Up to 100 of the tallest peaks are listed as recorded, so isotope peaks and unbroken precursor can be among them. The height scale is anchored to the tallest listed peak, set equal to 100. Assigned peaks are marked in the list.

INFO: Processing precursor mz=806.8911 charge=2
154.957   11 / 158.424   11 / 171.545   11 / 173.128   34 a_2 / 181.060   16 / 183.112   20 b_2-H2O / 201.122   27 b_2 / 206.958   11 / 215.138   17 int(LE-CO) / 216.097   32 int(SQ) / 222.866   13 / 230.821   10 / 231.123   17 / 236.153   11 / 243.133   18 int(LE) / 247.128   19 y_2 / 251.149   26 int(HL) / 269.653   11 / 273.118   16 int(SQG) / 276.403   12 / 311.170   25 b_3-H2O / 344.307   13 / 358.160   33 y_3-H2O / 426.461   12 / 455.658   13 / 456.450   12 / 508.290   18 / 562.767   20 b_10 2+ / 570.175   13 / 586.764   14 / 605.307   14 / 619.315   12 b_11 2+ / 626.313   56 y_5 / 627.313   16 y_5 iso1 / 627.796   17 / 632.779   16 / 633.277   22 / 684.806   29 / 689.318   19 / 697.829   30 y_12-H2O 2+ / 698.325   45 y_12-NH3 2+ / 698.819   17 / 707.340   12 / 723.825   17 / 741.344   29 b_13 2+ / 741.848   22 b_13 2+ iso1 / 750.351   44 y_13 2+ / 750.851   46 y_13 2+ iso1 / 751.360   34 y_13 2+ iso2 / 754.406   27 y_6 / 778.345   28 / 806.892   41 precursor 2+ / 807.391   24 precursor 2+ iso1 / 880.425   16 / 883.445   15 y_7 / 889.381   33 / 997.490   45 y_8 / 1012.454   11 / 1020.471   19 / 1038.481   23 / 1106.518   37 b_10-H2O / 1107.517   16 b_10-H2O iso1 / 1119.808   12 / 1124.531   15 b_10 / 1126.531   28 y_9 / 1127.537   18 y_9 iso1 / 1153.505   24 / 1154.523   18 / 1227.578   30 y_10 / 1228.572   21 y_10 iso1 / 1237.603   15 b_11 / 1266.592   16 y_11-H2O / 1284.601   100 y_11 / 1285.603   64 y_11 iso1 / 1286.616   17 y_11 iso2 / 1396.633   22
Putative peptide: ISQGTENEKHLEDL, probability 99%
Calculated mass: 1611.7740 Da | Precursor error: -4.0 ppm | Share of listed intensity explained: 66% | Bond coverage: 13 of 13 | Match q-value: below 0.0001 | Protein's organism: Flavobacterium johnsoniae | Order not fixed by the main ion series: none

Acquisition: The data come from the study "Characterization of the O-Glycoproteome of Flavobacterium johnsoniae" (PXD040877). Sampled organism(s): Flavobacterium johnsoniae UW101. Sample details: strain: UW101; extract: SDS-PAGE gel bands, trypsin digest. The proteins were cleaved with trypsin. Instrument: Orbitrap Fusion Lumos.